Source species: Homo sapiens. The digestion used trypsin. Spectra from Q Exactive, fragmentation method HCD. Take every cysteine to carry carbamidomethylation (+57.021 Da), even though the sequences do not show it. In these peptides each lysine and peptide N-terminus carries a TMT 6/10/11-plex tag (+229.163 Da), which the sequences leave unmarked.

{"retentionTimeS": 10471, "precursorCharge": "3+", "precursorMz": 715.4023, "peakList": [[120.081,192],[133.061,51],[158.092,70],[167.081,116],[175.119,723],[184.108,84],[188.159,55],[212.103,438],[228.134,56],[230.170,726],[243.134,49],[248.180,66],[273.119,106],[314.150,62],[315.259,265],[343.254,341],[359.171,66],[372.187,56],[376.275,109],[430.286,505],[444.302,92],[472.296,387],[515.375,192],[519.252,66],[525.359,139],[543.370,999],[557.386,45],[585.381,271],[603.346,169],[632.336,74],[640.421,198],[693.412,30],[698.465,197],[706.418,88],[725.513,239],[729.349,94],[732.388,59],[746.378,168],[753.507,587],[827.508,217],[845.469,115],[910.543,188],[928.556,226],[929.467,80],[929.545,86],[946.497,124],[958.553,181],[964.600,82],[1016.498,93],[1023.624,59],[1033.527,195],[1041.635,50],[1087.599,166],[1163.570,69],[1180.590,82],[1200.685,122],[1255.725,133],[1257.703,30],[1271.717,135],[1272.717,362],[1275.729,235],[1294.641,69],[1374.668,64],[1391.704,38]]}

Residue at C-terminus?
Asparagine, N.

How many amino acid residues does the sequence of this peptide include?
Peptide length = 17 residues.

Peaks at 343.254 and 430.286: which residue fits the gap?
Observed 87.032, residue mass 87.032, matched to serine (S).

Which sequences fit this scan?
ISLPLPNFSSLNLRETN (confidence 0.99)

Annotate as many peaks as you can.
- 120.081: imm F
- 133.061: y1
- 184.108: internal PN-CO
- 212.103: internal PN
- 228.134: internal LN
- 230.170: tag ion
- 315.259: a1
- 343.254: b1
- 359.171: internal PNF
- 430.286: b2
- 515.375: a3
- 519.252: y4
- 525.359: b3-H2O
- 543.370: b3
- 632.336: y5
- 640.421: b4
- 725.513: a5
- 729.349: y6-NH3
- 746.378: y6
- 753.507: b5
- 929.467: y8-NH3
- 946.497: y8
- 964.600: b7
- 1016.498: y9-NH3
- 1033.527: y9
- 1163.570: y10-NH3
- 1180.590: y10
- 1294.641: y11
- 1374.668: y12-NH3

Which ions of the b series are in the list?
b1, b2, b3, b4, b5 and b7.

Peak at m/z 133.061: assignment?
The peak at m/z 133.061 comes from y1, that is, the last residue (N), charge 1+.

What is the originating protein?
Vimentin (VIM, P08670), residues 411 to 427.